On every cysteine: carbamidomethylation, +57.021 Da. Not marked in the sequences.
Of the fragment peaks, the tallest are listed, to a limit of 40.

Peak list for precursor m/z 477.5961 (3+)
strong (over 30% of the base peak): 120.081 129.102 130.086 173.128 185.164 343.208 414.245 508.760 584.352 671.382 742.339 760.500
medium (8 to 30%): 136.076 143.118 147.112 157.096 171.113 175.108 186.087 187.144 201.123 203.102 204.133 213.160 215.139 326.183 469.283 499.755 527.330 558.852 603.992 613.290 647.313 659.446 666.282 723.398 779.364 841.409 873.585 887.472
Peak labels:
343.208  y3+ +PAR
414.245  y4+ +A
527.330  y5+ +I
584.352  y6+ +G
671.382  y7+ +S
201.123  b2+ +SI
647.313  b6+
326.183  y3-NH3+
173.128  a2+
120.081  imm F
Candidate: SIGQFNLSGIAPAR
Probability correct: 0.99
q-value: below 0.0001 | Residues whose order the peaks leave open: S1-I2, G3-N6, P12-R14

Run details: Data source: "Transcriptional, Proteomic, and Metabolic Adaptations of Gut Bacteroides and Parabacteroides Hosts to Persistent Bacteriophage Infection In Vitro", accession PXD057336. The peptides come from proteins digested with trypsin. Setup: Orbitrap Exploris 480, HCD.